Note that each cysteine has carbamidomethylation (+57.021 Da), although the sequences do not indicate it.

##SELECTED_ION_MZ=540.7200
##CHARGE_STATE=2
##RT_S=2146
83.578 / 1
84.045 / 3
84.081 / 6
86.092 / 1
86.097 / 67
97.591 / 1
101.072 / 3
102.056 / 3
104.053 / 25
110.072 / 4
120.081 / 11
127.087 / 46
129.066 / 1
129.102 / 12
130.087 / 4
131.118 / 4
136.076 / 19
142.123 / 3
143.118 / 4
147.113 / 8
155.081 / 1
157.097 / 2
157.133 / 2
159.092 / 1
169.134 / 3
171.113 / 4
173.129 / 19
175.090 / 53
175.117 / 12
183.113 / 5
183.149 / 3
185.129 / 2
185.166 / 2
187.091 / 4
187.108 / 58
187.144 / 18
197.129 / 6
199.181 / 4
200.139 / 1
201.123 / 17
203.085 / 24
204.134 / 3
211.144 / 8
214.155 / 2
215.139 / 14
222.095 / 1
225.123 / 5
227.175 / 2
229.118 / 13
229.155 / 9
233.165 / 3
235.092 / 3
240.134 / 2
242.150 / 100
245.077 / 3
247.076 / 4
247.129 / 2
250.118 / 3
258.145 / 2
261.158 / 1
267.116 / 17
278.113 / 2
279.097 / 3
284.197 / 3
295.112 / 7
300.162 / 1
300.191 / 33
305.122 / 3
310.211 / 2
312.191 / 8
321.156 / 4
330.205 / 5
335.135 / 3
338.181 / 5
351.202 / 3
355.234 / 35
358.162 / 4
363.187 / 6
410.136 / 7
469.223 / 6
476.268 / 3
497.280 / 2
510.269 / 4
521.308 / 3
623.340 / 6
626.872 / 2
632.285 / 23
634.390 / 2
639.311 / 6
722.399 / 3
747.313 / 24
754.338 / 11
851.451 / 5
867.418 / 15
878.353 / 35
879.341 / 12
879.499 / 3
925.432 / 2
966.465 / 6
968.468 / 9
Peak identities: 175.090 = a2, 878.353 = y6, 104.053 = immonium M, 747.313 = y5, 203.085 = b2, 632.285 = y4, 136.076 = immonium Y, 175.117 = y1, 410.136 = internal MDY, 469.223 = y3, 338.181 = y2, 321.156 = y2-NH3
Candidate sequences:
1) AMMDYMYR: 0.99
Mods: none; Formula: C46H69N11O13S3; Theoretical neutral mass: 1079.4238 Da; Precursor error: +1.5 ppm; Explained intensity: 24%; Cleavages seen: 6 of 7; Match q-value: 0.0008; Protein: BTB domain-containing protein (PSYICH_LOCUS7263, A0A9P0CPE1); Taxon: Psylliodes chrysocephalus
Probably mixed in: ITLDESTFR, 2+, precursor 541.28. Ions: 215.139 = b2, 510.269 = y4, 639.311 = y5, 754.338 = y6, 867.418 = y7, 968.468 = y8

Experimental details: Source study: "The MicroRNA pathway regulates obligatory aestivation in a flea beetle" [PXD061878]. The sample was taken from Psylliodes chrysocephalus. Sample conditions: material: whole body, adult females (pool of 4). Peptides were produced with trypsin as the protease. The peptide ions were fragmented by HCD; the mass spectrometer was Q Exactive.